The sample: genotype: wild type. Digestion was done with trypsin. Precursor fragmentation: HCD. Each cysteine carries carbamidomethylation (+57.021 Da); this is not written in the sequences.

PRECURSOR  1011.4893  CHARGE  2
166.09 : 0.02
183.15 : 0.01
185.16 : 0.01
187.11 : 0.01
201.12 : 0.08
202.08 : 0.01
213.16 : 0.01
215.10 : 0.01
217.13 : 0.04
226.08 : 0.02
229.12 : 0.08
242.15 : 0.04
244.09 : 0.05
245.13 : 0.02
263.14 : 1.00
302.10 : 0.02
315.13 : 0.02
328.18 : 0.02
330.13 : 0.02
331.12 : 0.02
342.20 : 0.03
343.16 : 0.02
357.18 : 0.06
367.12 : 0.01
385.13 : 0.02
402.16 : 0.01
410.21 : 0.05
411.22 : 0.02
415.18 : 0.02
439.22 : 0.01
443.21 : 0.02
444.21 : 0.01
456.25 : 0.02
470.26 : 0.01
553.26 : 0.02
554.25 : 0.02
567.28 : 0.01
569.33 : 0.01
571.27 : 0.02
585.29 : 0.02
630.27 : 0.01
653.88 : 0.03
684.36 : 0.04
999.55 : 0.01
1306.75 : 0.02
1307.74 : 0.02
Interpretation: DILQDVLDADLSNEAFPF, probable, 90%
Mods: none
Calculated mass: 2020.9630 Da
Precursor error: +0.5 ppm
Cleavages seen: 8 of 17
Neutral mass: 2020.964 Da
Peptide ends: one end was not made by the enzyme
Residues whose order the peaks leave open: D1-I2, L7-A15
Assigned peaks:
166.09 : 0.02 = y(1)
183.15 : 0.01 = unassigned
185.16 : 0.01 = internal VL-28
187.11 : 0.01 = internal DV-28
201.12 : 0.08 = a(2)
202.08 : 0.01 = internal SN
213.16 : 0.01 = internal VL
215.10 : 0.01 = internal DV
217.13 : 0.04 = unassigned
226.08 : 0.02 = unassigned
229.12 : 0.08 = b(2)
242.15 : 0.04 = internal LQ
244.09 : 0.05 = internal QD
245.13 : 0.02 = y(2)-18
263.14 : 1.00 = y(2)
302.10 : 0.02 = internal DAD
315.13 : 0.02 = internal NEA
328.18 : 0.02 = internal DVL
330.13 : 0.02 = unassigned
331.12 : 0.02 = internal SNE
342.20 : 0.03 = b(3)
343.16 : 0.02 = internal QDV
357.18 : 0.06 = internal LQD
367.12 : 0.01 = unassigned
385.13 : 0.02 = unassigned
402.16 : 0.01 = internal SNEA
410.21 : 0.05 = y(3)
411.22 : 0.02 = unassigned
415.18 : 0.02 = internal LDAD
439.22 : 0.01 = unassigned
443.21 : 0.02 = internal DVLD
444.21 : 0.01 = internal LSNE
456.25 : 0.02 = internal LQDV
470.26 : 0.01 = b(4)
553.26 : 0.02 = unassigned
554.25 : 0.02 = unassigned
567.28 : 0.01 = b(5)-18
569.33 : 0.01 = unassigned
571.27 : 0.02 = unassigned
585.29 : 0.02 = b(5)
630.27 : 0.01 = unassigned
653.88 : 0.03 = unassigned
684.36 : 0.04 = b(6)
999.55 : 0.01 = unassigned
1306.75 : 0.02 = unassigned
1307.74 : 0.02 = unassigned